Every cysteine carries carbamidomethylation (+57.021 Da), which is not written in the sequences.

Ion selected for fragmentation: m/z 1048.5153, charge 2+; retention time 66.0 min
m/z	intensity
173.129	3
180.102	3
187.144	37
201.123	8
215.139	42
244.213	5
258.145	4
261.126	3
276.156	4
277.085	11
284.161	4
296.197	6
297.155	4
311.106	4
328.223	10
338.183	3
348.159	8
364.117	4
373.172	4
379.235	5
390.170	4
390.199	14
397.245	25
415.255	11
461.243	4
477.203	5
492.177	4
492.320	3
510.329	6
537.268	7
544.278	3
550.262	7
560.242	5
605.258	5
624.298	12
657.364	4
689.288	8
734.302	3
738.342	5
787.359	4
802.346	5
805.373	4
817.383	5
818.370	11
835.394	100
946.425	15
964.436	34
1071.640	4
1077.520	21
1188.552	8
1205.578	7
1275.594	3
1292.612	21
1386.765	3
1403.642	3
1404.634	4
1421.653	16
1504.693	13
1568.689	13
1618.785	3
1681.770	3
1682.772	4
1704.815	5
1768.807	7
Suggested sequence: TILSIM[Oxidation]ESQIEPNSFNEK
Confidence: 0.99
Other possibilities: none found
Modifications: oxidation on M6
Formula: C90H146N22O33S
Monoisotopic mass: 2095.0143 Da
Mass error: +0.8 ppm
Matched intensity: 88%
Protein: Antigen (EHI_004370, C4LYQ0)
Protein positions: 226-243
Taxon: Entamoeba histolytica
Neutral mass: 2095.016 Da
Order not fixed by the main ion series: T1-I2, E17-K18
Annotated peaks: 835.394 y7+ | 215.139 b2+ | 187.144 a2+ | 964.436 y8+ | 397.245 b4-H2O+ | 1292.612 y11+ | 1077.520 y9+ | 1421.653 y12+ | 946.425 y8-H2O+ | 390.199 y3+ | 1568.689 y13+ | 1504.693 y13-CH4SO+ | 624.298 y5+ | 277.085 int M[Oxidation]E | 415.255 b4+ | 818.370 y7-NH3+ | 328.223 b3+ | 689.288 int PNSFNE | 1188.552 y10-NH3+ | 201.123 int LS | 348.159 int SIM[Oxidation] | 537.268 y4+ | 1205.578 y10+ | 1768.807 y15+ | 510.329 b5-H2O+ | 817.383 y7-H2O+ | 477.203 int SIM[Oxidation]E | 1704.815 y15-CH4SO+ | 738.342 y6+ | 560.242 int PNSFN | 461.243 int LSIM[Oxidation] | 492.177 int M[Oxidation]ESQ | 373.172 y3-NH3+ | 276.156 y2+ | 364.117 int M[Oxidation]ES | 1404.634 y12-NH3+ | 390.170 int IM[Oxidation]E | 1682.772 y14+ isotope | 258.145 y2-H2O+ | 657.364 b6-H2O+ | 1403.642 y12-H2O+ | 1681.770 y14+ | 173.129 int LS-CO | 261.126 int IM[Oxidation] | 1275.594 y11-NH3+

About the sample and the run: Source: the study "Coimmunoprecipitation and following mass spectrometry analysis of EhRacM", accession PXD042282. Species: Entamoeba histolytica HM-1:IMSS. Sample conditions: strain: HM-1:IMSS; material: trophozoites; genotype: HA-EhRacM overexpression; treatment: DSP crosslinking; medium: BIS medium; extract: anti-HA co-immunoprecipitation eluate. Protease: trypsin. Which instrument? Orbitrap Fusion Lumos.